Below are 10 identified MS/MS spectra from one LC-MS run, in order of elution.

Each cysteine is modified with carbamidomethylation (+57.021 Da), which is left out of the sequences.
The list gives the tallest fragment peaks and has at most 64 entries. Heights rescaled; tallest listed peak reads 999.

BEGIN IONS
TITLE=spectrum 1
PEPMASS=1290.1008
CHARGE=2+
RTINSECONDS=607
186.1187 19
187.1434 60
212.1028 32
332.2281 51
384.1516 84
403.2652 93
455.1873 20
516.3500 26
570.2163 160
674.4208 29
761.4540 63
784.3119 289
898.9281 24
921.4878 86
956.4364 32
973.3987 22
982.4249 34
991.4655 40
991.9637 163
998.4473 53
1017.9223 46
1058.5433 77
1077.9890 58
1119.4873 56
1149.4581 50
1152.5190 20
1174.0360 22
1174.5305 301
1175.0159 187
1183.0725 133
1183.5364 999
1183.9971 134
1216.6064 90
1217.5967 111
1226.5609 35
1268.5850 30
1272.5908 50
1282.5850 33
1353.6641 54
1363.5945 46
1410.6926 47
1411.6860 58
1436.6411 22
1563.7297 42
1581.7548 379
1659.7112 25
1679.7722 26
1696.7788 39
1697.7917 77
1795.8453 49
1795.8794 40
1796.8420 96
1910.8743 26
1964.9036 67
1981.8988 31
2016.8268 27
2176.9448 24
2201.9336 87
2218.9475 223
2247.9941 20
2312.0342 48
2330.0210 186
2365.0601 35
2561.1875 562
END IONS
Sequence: TIPNGDADVDGNGHGTHCSGTIAGKK
Probability: 99%
Elemental formula: C104H167N35O40S | Precursor error: +1.6 ppm | Matched intensity: 39% | Backbone bonds with an ion: 16 of 25 | Protein match: Uncharacterized protein (SMACR_01351, A0A8S8ZR45)
What each peak is: y3 332.2281, y4 403.2652, y5 516.3500, y7 674.4208, y8 761.4540, y9 921.4878, y10 1058.5433, y12 1216.6064, y13 1353.6641, y14 1410.6926, y16 1581.7548, y17 1696.7788, y18 1795.8453, y19 1910.8743, y20 1981.8988, y20++ 991.4655, y24 2365.0601, b10 998.4473, b14 1363.5945, b22 2176.9448, b23 2247.9941, y16-H2O 1563.7297, y17-NH3 1679.7722, y20-NH3 1964.9036, y24-H2O++ 1174.0360, y24-NH3++ 1174.5305, b20-NH3++ 973.3987, a2 187.1434, internal PNGD 384.1516, internal PNGDA 455.1873, internal PNGDAD 570.2163, y14 M+1 1411.6860, y17 M+1 1697.7917, y18 M+1 1796.8420

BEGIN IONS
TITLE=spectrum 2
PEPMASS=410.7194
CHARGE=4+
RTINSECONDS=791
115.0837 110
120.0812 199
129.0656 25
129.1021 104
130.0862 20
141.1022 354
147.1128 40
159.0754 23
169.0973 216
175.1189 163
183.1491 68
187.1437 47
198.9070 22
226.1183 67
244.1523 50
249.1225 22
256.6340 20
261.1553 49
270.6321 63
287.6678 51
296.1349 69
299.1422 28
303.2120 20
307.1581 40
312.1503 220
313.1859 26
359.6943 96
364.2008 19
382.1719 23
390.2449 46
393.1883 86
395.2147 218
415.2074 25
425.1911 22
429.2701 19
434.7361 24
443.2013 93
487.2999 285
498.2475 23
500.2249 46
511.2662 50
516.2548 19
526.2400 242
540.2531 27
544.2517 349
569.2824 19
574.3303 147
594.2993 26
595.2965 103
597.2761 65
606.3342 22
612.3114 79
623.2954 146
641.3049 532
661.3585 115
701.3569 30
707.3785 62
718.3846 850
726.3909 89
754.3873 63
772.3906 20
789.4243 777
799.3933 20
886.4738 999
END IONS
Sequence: TGHFTPIPAGSSPSKR
Probability: 99%
Elemental formula: C72H114N22O22 | Precursor error: +0.4 ppm | Matched intensity: 84% | Backbone bonds with an ion: 14 of 15 | Protein match: H/ACA ribonucleoprotein complex subunit CBF5 (SMACR_03984, A0A8S9A4D1)
What each peak is: y1 175.1189, y2 303.2120, y3 390.2449, y4 487.2999, y4++ 244.1523, y5 574.3303, y5++ 287.6678, y6 661.3585, y7 718.3846, y7++ 359.6943, y8 789.4243, y8++ 395.2147, y9 886.4738, b2 159.0754, b3 296.1349, b4 443.2013, b5 544.2517, b6 641.3049, b7 754.3873, y7-NH3 701.3569, y8-NH3 772.3906, y9-H2O++ 434.7361, b4-H2O 425.1911, b5-H2O 526.2400, b6-H2O 623.2954, b6-H2O++ 312.1503, a4 415.2074, a5 516.2548, a7 726.3909, internal AG 129.0656, internal PA-CO 141.1022, internal PA 169.0973, internal PAG 226.1183, internal FT 249.1225, internal PSK 313.1859, imm(F) 120.0812

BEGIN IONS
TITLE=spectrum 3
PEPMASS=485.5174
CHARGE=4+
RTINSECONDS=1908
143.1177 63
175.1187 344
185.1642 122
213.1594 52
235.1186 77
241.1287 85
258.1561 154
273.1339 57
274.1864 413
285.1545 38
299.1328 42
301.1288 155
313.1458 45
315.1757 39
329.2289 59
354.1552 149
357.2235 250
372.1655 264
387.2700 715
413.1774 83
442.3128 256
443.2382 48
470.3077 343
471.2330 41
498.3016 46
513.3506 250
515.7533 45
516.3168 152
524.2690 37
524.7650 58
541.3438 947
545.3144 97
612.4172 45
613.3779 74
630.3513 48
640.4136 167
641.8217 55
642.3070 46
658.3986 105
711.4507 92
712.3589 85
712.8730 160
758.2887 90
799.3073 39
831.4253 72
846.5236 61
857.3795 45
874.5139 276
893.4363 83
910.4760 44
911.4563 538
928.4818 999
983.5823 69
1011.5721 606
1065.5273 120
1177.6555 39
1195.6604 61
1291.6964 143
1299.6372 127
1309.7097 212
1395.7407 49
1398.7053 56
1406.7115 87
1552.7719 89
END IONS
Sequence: TRVIAVAYHPSNNELVR
Probability: 99%
Elemental formula: C85H139N27O25 | Precursor error: -1.6 ppm | Matched intensity: 86% | Backbone bonds with an ion: 15 of 16 | Protein match: 40S ribosomal protein S8 (SMACR_06264, A0A8S8ZEW7)
What each peak is: y1 175.1187, y2 274.1864, y3 387.2700, y4 516.3168, y5 630.3513, y7 831.4253, y8 928.4818, y9 1065.5273, y11 1299.6372, y12 1398.7053, b2 258.1561, b3 357.2235, b4 470.3077, b5 541.3438, b6 640.4136, b7 711.4507, b8 874.5139, b9 1011.5721, b11 1195.6604, b12 1309.7097, b14 1552.7719, y4-H2O 498.3016, y8-H2O 910.4760, y8-NH3 911.4563, y9-H2O++ 524.2690, y9-NH3++ 524.7650, b2-NH3 241.1287, b11-H2O 1177.6555, b12-H2O 1291.6964, b13-NH3 1406.7115, a3 329.2289, a4 442.3128, a5 513.3506, a6 612.4172, a9 983.5823, internal VI-CO 185.1642, internal VI 213.1594, internal HP 235.1186, internal YH-CO 273.1339, internal PSN 299.1328, internal YH 301.1288, internal AYH 372.1655, internal PSNN 413.1774, internal VAYH 471.2330

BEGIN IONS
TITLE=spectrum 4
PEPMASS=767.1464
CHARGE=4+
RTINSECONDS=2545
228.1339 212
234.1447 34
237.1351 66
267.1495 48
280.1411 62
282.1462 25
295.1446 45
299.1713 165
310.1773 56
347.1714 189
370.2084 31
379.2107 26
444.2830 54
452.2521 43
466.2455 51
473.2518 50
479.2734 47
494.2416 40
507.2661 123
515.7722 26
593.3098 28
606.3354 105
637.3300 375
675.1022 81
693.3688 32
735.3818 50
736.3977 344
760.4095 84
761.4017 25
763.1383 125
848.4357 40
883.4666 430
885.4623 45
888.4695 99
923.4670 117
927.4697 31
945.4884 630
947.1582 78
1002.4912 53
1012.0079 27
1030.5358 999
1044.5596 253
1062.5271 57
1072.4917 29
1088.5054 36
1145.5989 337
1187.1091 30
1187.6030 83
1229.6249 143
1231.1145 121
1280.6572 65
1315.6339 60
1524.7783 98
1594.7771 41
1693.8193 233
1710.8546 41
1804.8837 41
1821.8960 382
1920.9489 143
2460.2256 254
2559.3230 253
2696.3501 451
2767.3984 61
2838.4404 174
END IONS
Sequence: NLAAHVSPAFRVEEGDQVTVGQCRPLSK
Probability: 99%
Elemental formula: C131H213N41O42S | Precursor error: +1.7 ppm | Matched intensity: 55% | Backbone bonds with an ion: 16 of 27 | Protein match: Small ribosomal subunit protein uS17 N-terminal domain-containing protein (SMACR_02834, A0A8S8ZVD6)
What each peak is: y2 234.1447, y4 444.2830, y6 760.4095, y7 888.4695, y8 945.4884, y8++ 473.2518, y9 1044.5596, y10 1145.5989, y21++ 1187.1091, y22 2460.2256, y23 2559.3230, y24 2696.3501, y25 2767.3984, y26 2838.4404, b2 228.1339, b3 299.1713, b4 370.2084, b5 507.2661, b6 606.3354, b7 693.3688, b14++ 761.4017, b16 1693.8193, b17 1821.8960, b18 1920.9489, y8-H2O 927.4697, y13-H2O++ 735.3818, b3-NH3 282.1462, b17-NH3 1804.8837, b19-H2O++ 1002.4912, a5 479.2734, internal HV 237.1351, internal AAH 280.1411, internal AAHV 379.2107, y21++ M+1 1187.6030

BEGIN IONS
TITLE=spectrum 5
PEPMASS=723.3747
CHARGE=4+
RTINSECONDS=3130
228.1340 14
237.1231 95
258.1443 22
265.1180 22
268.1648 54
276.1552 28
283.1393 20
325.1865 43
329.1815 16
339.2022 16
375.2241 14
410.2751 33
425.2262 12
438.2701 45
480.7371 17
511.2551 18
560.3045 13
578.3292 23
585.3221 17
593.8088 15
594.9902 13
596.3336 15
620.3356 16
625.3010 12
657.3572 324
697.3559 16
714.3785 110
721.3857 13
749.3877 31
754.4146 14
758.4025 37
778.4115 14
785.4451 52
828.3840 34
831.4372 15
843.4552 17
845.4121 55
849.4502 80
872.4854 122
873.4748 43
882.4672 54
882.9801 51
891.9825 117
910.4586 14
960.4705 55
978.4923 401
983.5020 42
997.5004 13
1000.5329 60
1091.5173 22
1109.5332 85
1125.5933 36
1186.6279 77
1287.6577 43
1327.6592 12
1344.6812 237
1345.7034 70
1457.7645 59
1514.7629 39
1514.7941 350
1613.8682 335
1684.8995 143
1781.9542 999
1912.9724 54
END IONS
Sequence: TYKLNTGAEMPAVGLGTWQSKPGQVEK
Probability: 99%
Elemental formula: C128H204N34O40S | Precursor error: +0.1 ppm | Matched intensity: 85% | Backbone bonds with an ion: 21 of 26 | Protein match: NADP-dependent oxidoreductase domain-containing protein (SMACR_01090, A0A8S8ZGU4)
What each peak is: y2 276.1552, y3 375.2241, y5 560.3045, y6 657.3572, y6++ 329.1815, y7 785.4451, y8 872.4854, y9 1000.5329, y10 1186.6279, y10++ 593.8088, y11 1287.6577, y12 1344.6812, y13 1457.7645, y14 1514.7941, y15 1613.8682, y16 1684.8995, y17 1781.9542, y18 1912.9724, b2 265.1180, b5 620.3356, b6 721.3857, b7 778.4115, b8 849.4502, b8++ 425.2262, b9 978.4923, b10 1109.5332, y2-H2O 258.1443, y9-NH3 983.5020, y12-NH3 1327.6592, y14-NH3++ 749.3877, y17-H2O++ 882.4672, y17-NH3++ 882.9801, b8-H2O 831.4372, b9-H2O 960.4705, b9-H2O++ 480.7371, b10-H2O 1091.5173, a2 237.1231, internal LN 228.1340, internal PAV 268.1648, internal PGQ 283.1393, internal PAVG 325.1865, internal PAVGL 438.2701

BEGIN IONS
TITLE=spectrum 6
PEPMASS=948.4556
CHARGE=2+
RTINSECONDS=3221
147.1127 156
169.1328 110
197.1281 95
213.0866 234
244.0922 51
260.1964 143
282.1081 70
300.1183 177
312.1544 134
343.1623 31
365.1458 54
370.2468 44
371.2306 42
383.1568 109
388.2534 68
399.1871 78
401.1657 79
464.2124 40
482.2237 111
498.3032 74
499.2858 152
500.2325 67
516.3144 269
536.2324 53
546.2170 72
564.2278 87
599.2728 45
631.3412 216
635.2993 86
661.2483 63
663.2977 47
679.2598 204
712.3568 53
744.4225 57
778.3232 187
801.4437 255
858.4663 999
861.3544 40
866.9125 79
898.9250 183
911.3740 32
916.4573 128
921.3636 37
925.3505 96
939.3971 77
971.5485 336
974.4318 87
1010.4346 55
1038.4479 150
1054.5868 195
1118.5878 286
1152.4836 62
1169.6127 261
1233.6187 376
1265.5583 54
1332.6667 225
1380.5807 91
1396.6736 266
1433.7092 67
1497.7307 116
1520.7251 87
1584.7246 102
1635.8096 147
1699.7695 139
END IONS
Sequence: VPDSTYDM[Oxidation]IGGLDQQIK
Probability: 99%
Elemental formula: C81H130N20O30S | Precursor error: -0.8 ppm | Matched intensity: 83% | Backbone bonds with an ion: 16 of 16 | Protein match: 26S proteasome regulatory subunit 8 homolog (SMACR_04125, A0A8S8ZHT0)
What each peak is: y1 147.1127, y2 260.1964, y3 388.2534, y4 516.3144, y5 631.3412, y6 744.4225, y7 801.4437, y8 858.4663, y9 971.5485, y10 1118.5878, y11 1233.6187, y12 1396.6736, y13 1497.7307, y15 1699.7695, y16++ 898.9250, b2 197.1281, b3 312.1544, b4 399.1871, b5 500.2325, b6 663.2977, b7 778.3232, b8 925.3505, b9 1038.4479, b11 1152.4836, b12 1265.5583, b13 1380.5807, y3-H2O 370.2468, y3-NH3 371.2306, y4-H2O 498.3032, y4-NH3 499.2858, y10-CH4SO 1054.5868, y11-CH4SO 1169.6127, b5-H2O 482.2237, b8-CH4SO 861.3544, a2 169.1328, a6 635.2993, precursor-CH4SO++ 916.4573, internal PD 213.0866, internal DQ 244.0922, internal PDS-H2O 282.1081, internal PDS 300.1183, internal GGLD 343.1623, internal PDST 401.1657, internal PDSTY 564.2278, internal PDSTYD 679.2598

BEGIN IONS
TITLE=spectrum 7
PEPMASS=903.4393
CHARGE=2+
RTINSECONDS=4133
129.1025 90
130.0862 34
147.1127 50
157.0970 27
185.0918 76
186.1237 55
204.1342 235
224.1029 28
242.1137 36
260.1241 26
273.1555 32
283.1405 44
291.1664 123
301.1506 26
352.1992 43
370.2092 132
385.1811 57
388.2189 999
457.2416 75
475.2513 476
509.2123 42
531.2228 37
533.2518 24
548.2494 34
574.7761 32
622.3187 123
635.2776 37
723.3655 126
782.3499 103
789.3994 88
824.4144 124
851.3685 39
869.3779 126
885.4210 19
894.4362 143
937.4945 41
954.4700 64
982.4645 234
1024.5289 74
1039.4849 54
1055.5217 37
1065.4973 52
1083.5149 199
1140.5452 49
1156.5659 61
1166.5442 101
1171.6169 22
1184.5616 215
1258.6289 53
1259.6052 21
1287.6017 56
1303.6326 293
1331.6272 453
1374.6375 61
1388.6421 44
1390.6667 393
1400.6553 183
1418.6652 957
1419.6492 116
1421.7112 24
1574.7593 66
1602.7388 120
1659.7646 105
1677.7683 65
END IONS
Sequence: [Acetyl]-ADRYSFSLTTFSPSGK
Probability: 99%
Elemental formula: C81H120N20O27 | Precursor error: +0.5 ppm | Matched intensity: 90% | Backbone bonds with an ion: 14 of 15 | Protein match: Proteasome subunit alpha type (SMACR_06755, A0A8S8ZT95)
What each peak is: y1 147.1127, y2 204.1342, y3 291.1664, y4 388.2189, y5 475.2513, y6 622.3187, y7 723.3655, y8 824.4144, y9 937.4945, y10 1024.5289, y12 1258.6289, y14++ 789.3994, b3 385.1811, b4 548.2494, b5 635.2776, b6 782.3499, b7 869.3779, b8 982.4645, b9 1083.5149, b10 1184.5616, b11 1331.6272, b12 1418.6652, b14 1602.7388, b15 1659.7646, y1-H2O 129.1025, y1-NH3 130.0862, y2-H2O 186.1237, y3-H2O 273.1555, y4-H2O 370.2092, y5-H2O 457.2416, b4-NH3 531.2228, b7-H2O 851.3685, b9-H2O 1065.4973, b9-H2O++ 533.2518, b10-H2O 1166.5442, b12-H2O 1400.6553, a8 954.4700, a9 1055.5217, a10 1156.5659, a11 1303.6326, a12 1390.6667, precursor-H2O++ 894.4362, internal SP-CO 157.0970, internal SP 185.0918, internal PSG-H2O 224.1029, internal PSG 242.1137

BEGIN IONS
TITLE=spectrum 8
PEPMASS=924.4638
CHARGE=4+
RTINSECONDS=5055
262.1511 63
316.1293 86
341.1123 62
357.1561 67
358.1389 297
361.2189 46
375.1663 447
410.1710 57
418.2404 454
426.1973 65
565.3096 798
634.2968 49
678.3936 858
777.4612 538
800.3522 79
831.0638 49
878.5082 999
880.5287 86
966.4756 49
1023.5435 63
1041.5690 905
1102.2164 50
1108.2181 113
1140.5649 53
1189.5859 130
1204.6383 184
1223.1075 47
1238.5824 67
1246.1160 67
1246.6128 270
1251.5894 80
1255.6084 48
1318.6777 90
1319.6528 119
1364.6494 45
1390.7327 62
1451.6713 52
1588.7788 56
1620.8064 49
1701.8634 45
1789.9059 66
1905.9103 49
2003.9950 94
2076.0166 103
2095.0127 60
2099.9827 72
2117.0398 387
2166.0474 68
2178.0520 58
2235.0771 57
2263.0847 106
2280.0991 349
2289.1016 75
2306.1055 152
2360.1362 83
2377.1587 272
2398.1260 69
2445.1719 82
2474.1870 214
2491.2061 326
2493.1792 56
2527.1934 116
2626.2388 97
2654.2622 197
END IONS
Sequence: NPYPNVDAHSGVLLQHYGLTEANYYTVLFGVSR
Probability: 99%
Elemental formula: C169H248N44O50 | Precursor error: +1.2 ppm | Matched intensity: 71% | Backbone bonds with an ion: 17 of 32 | Protein match: Citrate synthase (SMACR_02401, A0A8S8ZFM5)
What each peak is: y2 262.1511, y3 361.2189, y4 418.2404, y5 565.3096, y6 678.3936, y7 777.4612, y8 878.5082, y9 1041.5690, y10 1204.6383, y11 1318.6777, y16 1789.9059, b3 375.1663, b7 800.3522, b12 1251.5894, b13 1364.6494, b17 1905.9103, b19 2076.0166, b21 2306.1055, b22 2377.1587, b23 2491.2061, b23++ 1246.1160, b23+++ 831.0638, b24 2654.2622, b3-H2O 357.1561, b3-NH3 358.1389, b15-NH3 1588.7788, b21-NH3 2289.1016, b22-NH3 2360.1362, b23-NH3 2474.1870, internal PNVD 426.1973, internal PNVDAH 634.2968

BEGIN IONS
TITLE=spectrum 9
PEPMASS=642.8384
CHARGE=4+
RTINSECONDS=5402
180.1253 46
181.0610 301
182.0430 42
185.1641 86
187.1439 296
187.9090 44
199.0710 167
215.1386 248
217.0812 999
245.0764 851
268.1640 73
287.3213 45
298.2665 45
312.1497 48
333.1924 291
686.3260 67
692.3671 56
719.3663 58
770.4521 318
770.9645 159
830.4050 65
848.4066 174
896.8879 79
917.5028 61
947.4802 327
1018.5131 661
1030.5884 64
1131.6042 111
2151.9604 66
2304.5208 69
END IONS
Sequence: DELTLEGIKQFYIAVEKEEWK
Probability: 90%
Elemental formula: C119H182N26O37 | Precursor error: +3.3 ppm | Matched intensity: 69% | Backbone bonds with an ion: 7 of 20 | Protein match: ATP-dependent RNA helicase eIF4A (SMACR_00367, A0A8S8ZRD4)
What each peak is: y2 333.1924, y5 719.3663, y6 848.4066, y7 947.4802, y8 1018.5131, y9 1131.6042, b2 245.0764, y6-H2O 830.4050, a2 217.0812, internal LT-CO 187.1439, internal LT 215.1386

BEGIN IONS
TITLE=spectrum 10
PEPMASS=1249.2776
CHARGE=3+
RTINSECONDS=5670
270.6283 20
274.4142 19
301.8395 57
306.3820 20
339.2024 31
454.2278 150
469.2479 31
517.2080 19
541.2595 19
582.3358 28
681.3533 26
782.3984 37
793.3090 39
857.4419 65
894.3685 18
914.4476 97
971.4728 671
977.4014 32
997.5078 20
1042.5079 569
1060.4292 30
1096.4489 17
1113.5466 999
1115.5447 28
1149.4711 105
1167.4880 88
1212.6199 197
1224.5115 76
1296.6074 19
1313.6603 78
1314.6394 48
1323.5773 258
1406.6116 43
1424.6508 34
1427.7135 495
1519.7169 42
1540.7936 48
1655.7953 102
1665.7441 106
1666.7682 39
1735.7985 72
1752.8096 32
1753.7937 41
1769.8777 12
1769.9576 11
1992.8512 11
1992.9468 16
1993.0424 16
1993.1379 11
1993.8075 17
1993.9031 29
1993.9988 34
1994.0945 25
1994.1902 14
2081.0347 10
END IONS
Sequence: YDHTFETTTAGVTIQSPQLDINTVAAGGGSMLFFR
Probability: 99%
Elemental formula: C166H253N43O54S | Precursor error: +0.4 ppm | Matched intensity: 90% | Backbone bonds with an ion: 22 of 34 | Protein match: 5-oxoprolinase (SMACR_03136, A0A8S8ZXX1)
What each peak is: y3 469.2479, y4 582.3358, y7 857.4419, y8 914.4476, y9 971.4728, y10 1042.5079, y11 1113.5466, y12 1212.6199, y13 1313.6603, y14 1427.7135, y15 1540.7936, y16 1655.7953, y19 1993.9988, y19++ 997.5078, y20 2081.0347, b4 517.2080, b6 793.3090, b7 894.3685, b9 1096.4489, b10 1167.4880, b11 1224.5115, b12 1323.5773, b13 1424.6508, b15 1665.7441, b16 1752.8096, y6-H2O 782.3984, b8-H2O 977.4014, b10-H2O 1149.4711, b13-H2O 1406.6116, b14-H2O 1519.7169, b16-NH3 1735.7985, internal PQL 339.2024, internal PQLD 454.2278, internal PQLDIN 681.3533

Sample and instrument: The material is from Sordaria macrospora. Experimental condition: strain: R19027 (wild type); genotype: wild type; genome: PRJNA391581; material: mycelium; time: 7 days; medium: BMM liquid medium; method: trypsin digestion, pH 8. The digestion used trypsin.